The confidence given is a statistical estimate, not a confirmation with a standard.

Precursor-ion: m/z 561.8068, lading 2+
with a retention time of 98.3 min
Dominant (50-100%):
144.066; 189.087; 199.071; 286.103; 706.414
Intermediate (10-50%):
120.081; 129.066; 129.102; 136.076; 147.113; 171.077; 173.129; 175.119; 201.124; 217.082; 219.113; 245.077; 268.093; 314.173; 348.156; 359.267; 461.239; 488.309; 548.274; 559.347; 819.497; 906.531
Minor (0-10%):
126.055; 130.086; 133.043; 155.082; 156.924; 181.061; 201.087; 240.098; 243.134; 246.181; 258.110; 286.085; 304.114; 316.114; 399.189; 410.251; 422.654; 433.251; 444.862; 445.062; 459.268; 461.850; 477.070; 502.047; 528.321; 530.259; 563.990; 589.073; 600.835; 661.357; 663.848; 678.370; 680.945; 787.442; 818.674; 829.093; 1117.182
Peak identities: 147.113: y1 | 246.181: y2 | 359.267: y3 | 488.309: y4 | 559.347: y5 | 706.414: y6 | 819.497: y7 | 410.251: y7²⁺ | 906.531: y8 | 217.082: b2 | 304.114: b3 | 129.102: y1-H2O | 130.086: y1-NH3 | 199.071: b2-H2O | 286.103: b3-H2O | 399.189: b4-H2O | 189.087: a2 | 173.129: internal SL-CO | 201.087: internal AE | 201.124: internal SL | 219.113: internal FA | 243.134: internal EL | 314.173: internal AEL | 348.156: internal FAE | 461.239: internal LFAE | 120.081: Imm-F
Match: DTSLFAELVK
Confidence in the match: 99%
Competing matches: none close
Modified residues: none
Formula: C51H83N11O17
Monoisotopic mass: 1121.5968 Da
Precursor mass error: +2.0 ppm
Bonds covered: 8 of 9
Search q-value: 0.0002
From protein: Cyclin-dependent kinase 12 (LOC113492083, A0A7E5VA88)
Protein positions: 166-175
Organism: Trichoplusia ni

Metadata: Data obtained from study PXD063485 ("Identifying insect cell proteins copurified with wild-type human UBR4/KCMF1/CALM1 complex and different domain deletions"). This one is from Trichoplusia ni. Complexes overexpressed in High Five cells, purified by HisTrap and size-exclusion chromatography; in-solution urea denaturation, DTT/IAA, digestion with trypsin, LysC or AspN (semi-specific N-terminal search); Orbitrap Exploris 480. Conditions of this sample: strain: High Five cells; material: purified recombinant human UBR4/KCMF1/CALM1 complex with copurified insect proteins; extract: HisTrap affinity and size-exclusion purification. Proteolysis: Asp-N. Data were collected with HCD fragmentation on Orbitrap Exploris 480.